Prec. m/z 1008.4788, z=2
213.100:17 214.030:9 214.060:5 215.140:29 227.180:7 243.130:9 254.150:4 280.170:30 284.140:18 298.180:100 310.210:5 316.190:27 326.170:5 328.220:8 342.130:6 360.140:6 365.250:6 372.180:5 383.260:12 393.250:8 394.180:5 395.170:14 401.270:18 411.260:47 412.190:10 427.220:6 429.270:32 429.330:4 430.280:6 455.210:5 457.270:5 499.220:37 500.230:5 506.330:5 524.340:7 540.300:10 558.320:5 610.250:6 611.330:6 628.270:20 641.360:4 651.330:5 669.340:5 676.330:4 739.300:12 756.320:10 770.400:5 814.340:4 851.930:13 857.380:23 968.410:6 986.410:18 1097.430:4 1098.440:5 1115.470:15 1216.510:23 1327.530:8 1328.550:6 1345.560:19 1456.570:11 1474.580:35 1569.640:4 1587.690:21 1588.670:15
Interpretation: LTTIIEETEETQESQAGH
P(correct): 0.99
Modified residues: none | Intensity explained: 72% | Backbone bonds with an ion: 15 of 17 | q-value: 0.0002 | Protein match: Epiplakin 1 (Eppk1, A0A8I6AHY5) | Organism: Rattus norvegicus | Neutral mass: 2014.943 Da | Stretches of unproven order: L1-T2, G17-H18
Assignments:
y2	213.100
b2	215.140
y3	284.140
b3-H2O	298.180
b3	316.190
internal EET-H2O	342.130
internal EET	360.140
internal IEE	372.180
y4-NH3	395.170
b4-H2O	411.260
y4	412.190
b4	429.270
internal TIIE	457.270
y5	499.220
b5-H2O	524.340
y6-H2O	610.250
y6	628.270
y7-NH3	739.300
y7	756.320
y8	857.380
y9-H2O	968.410
y9	986.410
y10-H2O	1097.430
y10-NH3	1098.440
y10	1115.470
y11	1216.510
y12-H2O	1327.530
y12-NH3	1328.550
y12	1345.560
y13-H2O	1456.570
y13	1474.580
y14-H2O	1569.640
y14	1587.690

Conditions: Sample origin: Rattus norvegicus. Digestion protease: trypsin. Tandem mass spectra were obtained on Q Exactive HF-X.